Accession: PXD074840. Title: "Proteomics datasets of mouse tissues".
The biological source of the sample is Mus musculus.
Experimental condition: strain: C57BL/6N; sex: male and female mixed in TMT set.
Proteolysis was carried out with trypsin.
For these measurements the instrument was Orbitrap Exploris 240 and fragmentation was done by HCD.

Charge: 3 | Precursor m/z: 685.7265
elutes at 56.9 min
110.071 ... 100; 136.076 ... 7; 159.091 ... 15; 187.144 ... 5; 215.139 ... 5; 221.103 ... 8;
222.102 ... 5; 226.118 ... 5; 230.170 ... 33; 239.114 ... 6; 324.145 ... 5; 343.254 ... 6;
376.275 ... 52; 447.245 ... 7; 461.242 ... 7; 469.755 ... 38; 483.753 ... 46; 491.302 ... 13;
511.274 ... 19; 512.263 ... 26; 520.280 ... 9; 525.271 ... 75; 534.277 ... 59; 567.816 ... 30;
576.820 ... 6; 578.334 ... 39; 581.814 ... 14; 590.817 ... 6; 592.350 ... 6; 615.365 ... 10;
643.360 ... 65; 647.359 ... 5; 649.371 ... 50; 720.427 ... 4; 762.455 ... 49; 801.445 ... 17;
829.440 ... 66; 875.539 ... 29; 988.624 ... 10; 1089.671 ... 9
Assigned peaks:
376.275: y1
491.302: y2
578.334: y3
649.371: y4
762.455: y5
875.539: y6
988.624: y7
1089.671: y8
343.254: b1
643.360: b4
829.440: b5
483.753: b6++
534.277: b7++
590.817: b8++
647.359: b9++
525.271: b7-H2O++
581.814: b8-H2O++
615.365: a4
801.445: a5
187.144: int TI-CO
215.139: int TI
221.103: int HT-H2O
239.114: int HT
324.145: int WH
110.071: immonium H
159.091: immonium W
230.170: intact tag
Suggested sequence: (+229.16)-INGEWHTIILASDK(+229.16) (confidence 0.99)
Precursor mass error: +0.5 ppm; Matched intensity: 82%; Cleavages seen: 11 of 13; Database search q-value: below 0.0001